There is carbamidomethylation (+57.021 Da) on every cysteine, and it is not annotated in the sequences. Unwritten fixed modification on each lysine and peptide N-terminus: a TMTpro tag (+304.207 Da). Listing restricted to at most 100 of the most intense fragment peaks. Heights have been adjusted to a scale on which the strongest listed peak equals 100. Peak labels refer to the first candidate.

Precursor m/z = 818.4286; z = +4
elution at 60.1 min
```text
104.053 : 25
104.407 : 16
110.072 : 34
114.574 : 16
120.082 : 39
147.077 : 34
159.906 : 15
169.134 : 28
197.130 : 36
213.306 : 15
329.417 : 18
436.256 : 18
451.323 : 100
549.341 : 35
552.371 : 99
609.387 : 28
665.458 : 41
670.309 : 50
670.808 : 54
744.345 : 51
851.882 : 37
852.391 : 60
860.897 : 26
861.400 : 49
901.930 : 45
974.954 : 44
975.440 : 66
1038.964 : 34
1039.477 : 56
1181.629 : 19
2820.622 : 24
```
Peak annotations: 104.053 (immonium M) | 110.072 (immonium H) | 120.082 (immonium F) | 451.323 (y1) | 552.371 (y2) | 665.458 (y3) | 670.309 (b8 2+) | 670.808 (b8 2+ 13C) | 851.882 (b11-H2O 2+) | 852.391 (b11-H2O 2+ 13C) | 860.897 (b11 2+) | 861.400 (b11 2+ 13C) | 974.954 (b13 2+)
Sequences that fit:
1. VMYMDEEHFFSVEQITAMLLTK, 0.90
PTMs: only the fixed ones
Taxon: Mus musculus
Neutral mass: 3269.685 Da
Stretches of unproven order: V1-H8, F9-S11, V12-E13, Q14-L19

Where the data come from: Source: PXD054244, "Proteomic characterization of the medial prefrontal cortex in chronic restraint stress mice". The sample material stems from Mus musculus. Experimental condition: material: medial prefrontal cortex. Cleavage enzyme: trypsin. Instrument used: Orbitrap Fusion Lumos.